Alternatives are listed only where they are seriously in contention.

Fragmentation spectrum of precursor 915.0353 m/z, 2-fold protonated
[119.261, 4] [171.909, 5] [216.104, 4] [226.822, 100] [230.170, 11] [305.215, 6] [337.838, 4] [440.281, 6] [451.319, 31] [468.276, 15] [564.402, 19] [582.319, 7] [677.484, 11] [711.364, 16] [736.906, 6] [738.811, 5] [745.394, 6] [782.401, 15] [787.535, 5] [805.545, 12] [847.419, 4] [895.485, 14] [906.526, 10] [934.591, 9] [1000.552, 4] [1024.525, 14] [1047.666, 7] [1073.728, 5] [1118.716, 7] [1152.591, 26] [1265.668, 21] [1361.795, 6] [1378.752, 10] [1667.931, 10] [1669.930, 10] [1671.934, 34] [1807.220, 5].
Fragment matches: 305.215 = cleaved tag; 440.281 = a1; 451.319 = y1; 468.276 = b1; 564.402 = y2; 582.319 = b2; 677.484 = y3; 711.364 = b3; 782.401 = b4; 787.535 = y4-H2O; 805.545 = y4; 895.485 = b5; 906.526 = prec-NH3^2; 934.591 = y5; 1024.525 = b6; 1047.666 = y6; 1118.716 = y7; 1152.591 = b7; 1265.668 = b8; 1361.795 = y9; 1378.752 = b9
Top candidate: [+304.2071]-YNEALEQLLK[+304.2071] (prob. 99%)
Modifications: a TMTpro tag on the N-terminus and a TMTpro tag on K10
Chemical formula: C71[13C]14H139N15[15N]4O24
Theoretical neutral mass: 1828.0591 Da
Mass error: -1.7 ppm
Share of listed intensity explained: 55%
Backbone bonds with an ion: 9 of 9
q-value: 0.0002
Observed mass: 1828.056 Da
Order not fixed by the main ion series: none

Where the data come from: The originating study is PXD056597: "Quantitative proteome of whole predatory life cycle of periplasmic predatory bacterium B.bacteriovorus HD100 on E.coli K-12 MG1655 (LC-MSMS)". Sample: Bdellovibrio bacteriovorus HD100. Sample conditions: strain: HD100 and K-12 MG1655; material: cell pellet; genotype: wild type; medium: Ca/HEPES buffer. Digestion of the proteins employed trypsin. The experiment used Orbitrap Fusion Lumos as its mass spectrometer.